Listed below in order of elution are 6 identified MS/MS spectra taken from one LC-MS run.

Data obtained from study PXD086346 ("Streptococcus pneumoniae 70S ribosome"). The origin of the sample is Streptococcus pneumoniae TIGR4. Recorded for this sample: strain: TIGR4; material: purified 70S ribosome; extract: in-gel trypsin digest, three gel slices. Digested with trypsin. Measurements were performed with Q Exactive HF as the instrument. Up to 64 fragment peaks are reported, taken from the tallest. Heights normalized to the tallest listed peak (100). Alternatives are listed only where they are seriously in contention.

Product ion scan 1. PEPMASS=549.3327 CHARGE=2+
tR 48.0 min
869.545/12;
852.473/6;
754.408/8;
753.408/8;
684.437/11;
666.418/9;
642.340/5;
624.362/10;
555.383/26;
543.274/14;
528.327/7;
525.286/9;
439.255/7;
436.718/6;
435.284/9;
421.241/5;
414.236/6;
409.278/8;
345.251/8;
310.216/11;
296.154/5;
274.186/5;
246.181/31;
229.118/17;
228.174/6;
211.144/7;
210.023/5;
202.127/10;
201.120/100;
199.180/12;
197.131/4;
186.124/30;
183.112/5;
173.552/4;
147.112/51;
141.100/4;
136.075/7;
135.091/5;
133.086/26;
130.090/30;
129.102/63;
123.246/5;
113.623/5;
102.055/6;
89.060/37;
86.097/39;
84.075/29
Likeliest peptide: DLGKEPLVVK [0.99]
Formula: C50H88N12O15; Monoisotopic mass: 1096.6492 Da; Mass error: +1.5 ppm; From protein: Amino acid ABC transporter, amino acid-binding protein/permease protein (SP_0453, A0A0H2UNP9); Taxon: Streptococcus pneumoniae
Assigned peaks:
201.12	a2
129.10	y1-H2O
147.11	y1
86.10	Imm-L/I
246.18	y2
186.12	internal GK
555.38	y5
229.12	b2
543.27	b5
869.55	y8
684.44	y6
435.28	y8²⁺
666.42	y6-H2O
409.28	internal PLVV
345.25	y3
753.41	b7
439.26	internal EPLV
211.14	internal PL
102.06	Imm-E
852.47	b8
414.24	b4

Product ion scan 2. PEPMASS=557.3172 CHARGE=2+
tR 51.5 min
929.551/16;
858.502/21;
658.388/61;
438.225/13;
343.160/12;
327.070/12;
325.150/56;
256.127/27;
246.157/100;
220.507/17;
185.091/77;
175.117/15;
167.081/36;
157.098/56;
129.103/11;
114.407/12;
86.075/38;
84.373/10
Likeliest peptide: GVEVADGVVIR [0.90]
Formula: C48H84N14O16; Monoisotopic mass: 1112.6190 Da; Mass error: +0.8 ppm; From protein: Glucose-1-phosphate adenylyltransferase subunit GlgD (GM543_13830, A0A6I3U7P4); Taxon: Streptococcus pneumoniae
Assigned peaks:
658.39	y6
157.10	b2
175.12	y1
343.16	internal VADG
129.10	a2

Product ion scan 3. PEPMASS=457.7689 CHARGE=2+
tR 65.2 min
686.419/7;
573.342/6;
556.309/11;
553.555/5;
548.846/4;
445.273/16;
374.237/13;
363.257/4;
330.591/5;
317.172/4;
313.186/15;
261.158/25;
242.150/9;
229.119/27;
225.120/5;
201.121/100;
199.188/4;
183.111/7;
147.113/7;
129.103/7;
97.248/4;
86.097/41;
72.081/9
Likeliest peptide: DLLQAIGGK [0.99]
Formula: C40H71N11O13; Monoisotopic mass: 913.5233 Da; Mass error: -0.0 ppm; From protein: PTS system sucrose-specific EIIBCA component (SP_1884, A0A0H2URK8); Taxon: Streptococcus pneumoniae
Assigned peaks:
201.12	a2
86.10	Imm-L/I
229.12	b2
261.16	y3
445.27	y5
313.19	internal LQA
374.24	y4
556.31	y6-NH3
242.15	internal LQ
129.10	y1-H2O
147.11	y1
686.42	y7
573.34	y6

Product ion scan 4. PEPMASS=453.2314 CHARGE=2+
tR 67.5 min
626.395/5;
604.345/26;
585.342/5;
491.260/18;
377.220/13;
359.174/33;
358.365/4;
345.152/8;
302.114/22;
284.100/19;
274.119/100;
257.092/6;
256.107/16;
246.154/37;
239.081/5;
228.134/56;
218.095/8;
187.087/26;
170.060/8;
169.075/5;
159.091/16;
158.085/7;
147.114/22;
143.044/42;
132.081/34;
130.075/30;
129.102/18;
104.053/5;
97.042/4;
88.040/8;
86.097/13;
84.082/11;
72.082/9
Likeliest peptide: DWLNMVK [0.95]
Formula: C41H64N10O11S; Monoisotopic mass: 904.4477 Da; Mass error: +0.6 ppm; From protein: GTP diphosphokinase (relA, A0A0H2UR16); Taxon: Streptococcus pneumoniae
Assigned peaks:
274.12	a2
228.13	internal LN
359.17	internal LNM
604.35	y5
302.11	b2
147.11	y1
284.10	b2-H2O
491.26	y4
129.10	y1-H2O
159.09	Imm-W
377.22	y3
86.10	Imm-L/I
84.08	Imm-K-NH3
72.08	Imm-V
88.04	a1
104.05	Imm-M

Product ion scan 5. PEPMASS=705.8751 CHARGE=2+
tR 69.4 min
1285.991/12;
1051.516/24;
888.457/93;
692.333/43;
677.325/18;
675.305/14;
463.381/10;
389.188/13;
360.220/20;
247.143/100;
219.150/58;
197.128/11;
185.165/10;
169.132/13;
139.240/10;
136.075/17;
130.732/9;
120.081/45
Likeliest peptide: FVLYPVPYQER [0.90]
Formula: C69H99N15O17; Monoisotopic mass: 1409.7343 Da; Mass error: +0.9 ppm; From protein: Competence-induced protein Ccs4 (ccs4, A0A0H2UN59); Taxon: Streptococcus pneumoniae
Assigned peaks:
247.14	b2
888.46	y7
219.15	a2
120.08	Imm-F
692.33	y5
1051.52	y8
136.08	Imm-Y
675.31	y5-NH3
169.13	internal PV-CO
197.13	internal PV

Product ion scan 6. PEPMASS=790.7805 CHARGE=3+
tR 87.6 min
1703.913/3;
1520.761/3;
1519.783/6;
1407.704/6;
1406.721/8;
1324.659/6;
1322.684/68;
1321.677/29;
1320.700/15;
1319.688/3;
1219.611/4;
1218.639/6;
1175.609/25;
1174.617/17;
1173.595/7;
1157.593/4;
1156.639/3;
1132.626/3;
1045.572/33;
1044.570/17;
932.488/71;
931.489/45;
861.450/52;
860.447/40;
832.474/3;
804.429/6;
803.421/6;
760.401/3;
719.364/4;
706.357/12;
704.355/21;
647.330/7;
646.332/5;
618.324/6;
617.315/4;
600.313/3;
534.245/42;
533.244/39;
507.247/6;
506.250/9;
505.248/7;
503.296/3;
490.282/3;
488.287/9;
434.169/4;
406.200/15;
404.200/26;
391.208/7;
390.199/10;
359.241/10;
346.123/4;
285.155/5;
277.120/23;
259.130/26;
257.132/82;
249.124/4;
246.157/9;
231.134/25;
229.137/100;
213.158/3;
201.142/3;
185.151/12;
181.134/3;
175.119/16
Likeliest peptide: VLNGLGIAILSTSEGLLTDKEAR [0.90]
Formula: C103H180N28O35; Monoisotopic mass: 2369.3166 Da; Mass error: +1.3 ppm; From protein: Small ribosomal subunit protein uS8 (rpsH, P66632); Taxon: Streptococcus pneumoniae
Assigned peaks:
175.12	y1
246.16	y2
1406.72	y13
1218.64	y11
618.32	y5
1519.78	y14
719.36	y6
1319.69	y12
760.40	y14²⁺
503.30	y4
600.31	y5-H2O
1703.91	y16
213.16	b2